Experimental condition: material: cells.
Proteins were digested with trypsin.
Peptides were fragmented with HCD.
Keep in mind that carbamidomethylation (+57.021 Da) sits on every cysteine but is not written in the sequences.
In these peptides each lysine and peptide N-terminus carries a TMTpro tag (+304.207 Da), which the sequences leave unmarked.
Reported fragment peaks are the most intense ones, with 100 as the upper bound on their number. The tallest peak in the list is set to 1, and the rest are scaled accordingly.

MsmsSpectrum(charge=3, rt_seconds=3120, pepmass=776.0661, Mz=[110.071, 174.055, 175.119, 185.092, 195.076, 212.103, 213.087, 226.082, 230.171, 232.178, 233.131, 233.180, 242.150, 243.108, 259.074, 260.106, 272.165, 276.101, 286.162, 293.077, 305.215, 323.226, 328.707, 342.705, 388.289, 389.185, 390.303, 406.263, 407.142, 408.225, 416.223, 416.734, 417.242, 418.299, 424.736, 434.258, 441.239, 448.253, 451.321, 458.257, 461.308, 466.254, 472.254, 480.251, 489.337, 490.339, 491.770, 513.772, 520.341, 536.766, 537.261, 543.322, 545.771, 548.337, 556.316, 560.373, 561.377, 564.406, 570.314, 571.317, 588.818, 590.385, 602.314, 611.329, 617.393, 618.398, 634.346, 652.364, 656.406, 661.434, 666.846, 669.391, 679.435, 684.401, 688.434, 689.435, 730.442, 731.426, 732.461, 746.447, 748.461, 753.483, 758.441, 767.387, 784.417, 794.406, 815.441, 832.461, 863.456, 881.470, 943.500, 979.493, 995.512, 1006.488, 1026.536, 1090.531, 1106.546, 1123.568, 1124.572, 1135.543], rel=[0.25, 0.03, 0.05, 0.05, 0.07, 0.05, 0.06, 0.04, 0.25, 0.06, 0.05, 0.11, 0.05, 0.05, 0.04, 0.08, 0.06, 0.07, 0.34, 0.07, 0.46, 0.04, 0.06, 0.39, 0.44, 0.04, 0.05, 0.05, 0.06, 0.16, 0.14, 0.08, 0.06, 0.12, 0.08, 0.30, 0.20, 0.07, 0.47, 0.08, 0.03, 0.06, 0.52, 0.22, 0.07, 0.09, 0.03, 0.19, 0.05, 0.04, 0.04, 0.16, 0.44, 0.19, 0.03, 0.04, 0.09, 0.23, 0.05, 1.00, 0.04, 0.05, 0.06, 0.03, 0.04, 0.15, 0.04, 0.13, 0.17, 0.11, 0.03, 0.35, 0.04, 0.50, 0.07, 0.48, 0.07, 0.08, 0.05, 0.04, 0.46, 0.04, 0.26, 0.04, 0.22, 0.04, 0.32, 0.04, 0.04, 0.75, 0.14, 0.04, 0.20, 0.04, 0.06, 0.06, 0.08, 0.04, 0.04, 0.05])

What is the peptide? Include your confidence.
1. EHIMQM(ox)LQNPDW(diox)K (fairly confident, 90%)

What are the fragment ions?
110.071 is imm H | 185.092 is internal PD-CO | 212.103 is internal NP | 213.087 is internal PD | 242.150 is internal LQ | 243.108 is internal QN | 260.106 is internal MQ | 276.101 is internal QM(ox) | 286.162 is b2++ | 305.215 is intact tag | 342.705 is b3++ | 389.185 is internal QM(ox)L | 406.263 is a1 | 407.142 is internal MQM(ox) | 408.225 is b4++ | 434.258 is b1 | 441.239 is y4++ | 451.321 is y1 | 472.254 is b5++ | 536.766 is b6-H2O++ | 537.261 is b6-NH3++ | 543.322 is a2 | 545.771 is b6++ | 571.317 is b2 | 602.314 is b7++ | 652.364 is y2-NH3 | 656.406 is a3 | 669.391 is y2 | 684.401 is b3 | 767.387 is y3-NH3 | 784.417 is y3 | 815.441 is b4 | 863.456 is y4-H2O | 881.470 is y4 | 943.500 is b5 | 995.512 is y5 | 1026.536 is b6-CH4SO | 1090.531 is b6 | 1106.546 is y6-NH3 | 1123.568 is y6 | 1124.572 is y6 iso1

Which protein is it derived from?
Importin-5 (IPO5, O00410), residues 361 to 373.

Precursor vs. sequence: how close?
Taking 776.0654 as the calculated m/z, the error equals +0.9 ppm.